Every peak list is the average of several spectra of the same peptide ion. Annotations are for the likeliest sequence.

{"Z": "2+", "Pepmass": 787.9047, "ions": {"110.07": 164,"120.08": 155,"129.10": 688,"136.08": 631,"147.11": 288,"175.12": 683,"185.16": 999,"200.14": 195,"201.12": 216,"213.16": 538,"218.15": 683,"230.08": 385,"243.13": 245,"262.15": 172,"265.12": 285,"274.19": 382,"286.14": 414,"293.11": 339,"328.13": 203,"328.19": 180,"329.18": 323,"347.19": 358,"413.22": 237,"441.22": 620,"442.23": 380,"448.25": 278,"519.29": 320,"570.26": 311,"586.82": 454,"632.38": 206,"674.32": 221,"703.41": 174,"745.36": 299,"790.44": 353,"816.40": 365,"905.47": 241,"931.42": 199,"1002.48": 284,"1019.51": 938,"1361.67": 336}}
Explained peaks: y1 +R at 175.12 | y2 +S at 262.15 | y4 +SV at 448.25 | y5 +A at 519.29 | y6 +L at 632.38 | y7 +A at 703.41 | y8 +S at 790.44 | y9 +D at 905.47 | y10 +N at 1019.51 | b2 +IV at 213.16 | b3 +D at 328.19 | y10-NH3 at 1002.48 | a2 at 185.16
Interpretation: IVDN[Deamidated]INDSALASVSR [0.95] or IVDNIN[Deamidated]DSALASVSR [0.05]
These differ only in where the modification sits.
Mods: deamidation on N4; Molecular formula: C65H111N19O26; Monoisotopic mass: 1573.7948 Da

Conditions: Taxonomy: Escherichia coli. Fragmentation type: HCD.